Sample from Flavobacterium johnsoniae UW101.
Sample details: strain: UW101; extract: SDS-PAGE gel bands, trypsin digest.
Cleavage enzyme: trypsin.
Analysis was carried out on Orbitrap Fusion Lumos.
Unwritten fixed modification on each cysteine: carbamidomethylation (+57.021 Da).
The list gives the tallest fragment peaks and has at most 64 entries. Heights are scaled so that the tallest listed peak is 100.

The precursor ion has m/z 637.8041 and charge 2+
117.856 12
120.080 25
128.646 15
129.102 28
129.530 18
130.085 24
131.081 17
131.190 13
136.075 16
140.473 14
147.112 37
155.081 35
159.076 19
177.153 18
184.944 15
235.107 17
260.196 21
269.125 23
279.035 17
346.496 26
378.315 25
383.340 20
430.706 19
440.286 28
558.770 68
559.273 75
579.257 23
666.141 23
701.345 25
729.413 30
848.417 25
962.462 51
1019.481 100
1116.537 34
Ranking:
* GTPGNFYDYLK (0.99)
Modified residues: none
Calculated mass: 1273.5979 Da
Precursor mass error: -3.3 ppm
Matched intensity: 68%
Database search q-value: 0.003
Source protein: 4Fe-4S ferredoxin, iron-sulfur binding domain protein (Fjoh_1635, A5FJF2)
Protein's organism: Flavobacterium johnsoniae
Measured neutral mass: 1273.594 Da
Termini: one end was not made by the enzyme
Stretches of unproven order: G1-T2, Y7-Y9
Fragment annotation: Imm-F at 120.08, y1-H2O at 129.10, y1-NH3 at 130.09, a2 at 131.08, Imm-Y at 136.08, y1 at 147.11, internal PG at 155.08, b2 at 159.08, y2 at 260.20, internal PGN at 269.13, y9++ at 558.77, y9++ isotope at 559.27, internal PGNFY at 579.26, y5 at 701.35, y6 at 848.42, y7 at 962.46, y8 at 1019.48, y9 at 1116.54